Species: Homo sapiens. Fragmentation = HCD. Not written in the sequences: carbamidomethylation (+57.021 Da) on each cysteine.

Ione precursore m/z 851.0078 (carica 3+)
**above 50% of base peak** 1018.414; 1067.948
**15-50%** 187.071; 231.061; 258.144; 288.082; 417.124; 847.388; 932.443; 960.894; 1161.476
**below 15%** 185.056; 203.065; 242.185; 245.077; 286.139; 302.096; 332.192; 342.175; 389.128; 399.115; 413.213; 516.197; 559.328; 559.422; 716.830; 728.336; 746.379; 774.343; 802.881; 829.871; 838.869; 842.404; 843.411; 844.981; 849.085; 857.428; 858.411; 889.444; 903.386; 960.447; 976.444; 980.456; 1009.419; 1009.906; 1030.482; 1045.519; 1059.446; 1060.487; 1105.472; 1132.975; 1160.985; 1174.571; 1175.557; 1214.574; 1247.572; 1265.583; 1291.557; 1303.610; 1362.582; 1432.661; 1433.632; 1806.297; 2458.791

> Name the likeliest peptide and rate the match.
{"N[Deamidated]DGEVDDEEDEEELGEEERGQK": "near certain"}

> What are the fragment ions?
y17²⁺ at 1018.414 | y18²⁺ at 1067.948 | b4 at 417.124 | y8 at 932.443 | y16²⁺ at 960.894 | b3 at 288.082 | GE internal at 187.071 | y2-NH3 at 258.144 | b2 at 231.061 | y15²⁺ at 903.386 | b4-H2O at 399.115 | y14²⁺ at 838.869 | y9 at 1045.519 | a4 at 389.128 | y10 at 1174.571 | y12²⁺ at 716.830 | y17-NH3²⁺ at 1009.906 | y6 at 746.379 | y13²⁺ at 774.343 | y11 at 1303.610 | y20²⁺ at 1160.985 | a2 at 203.065 | GEV internal at 286.139 | b5 at 516.197 | DGE internal at 302.096 | DE internal at 245.077 | y12 at 1432.661 | y3 at 332.192

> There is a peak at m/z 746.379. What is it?
The ion observed at m/z 746.379 is y6. It represents the last 6 residues (EERGQK), charge 1+.

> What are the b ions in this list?
b2, b3, b4 and b5.

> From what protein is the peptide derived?
Acidic leucine-rich nuclear phosphoprotein 32 family member A (ANP32A, P39687), residues 215 to 236.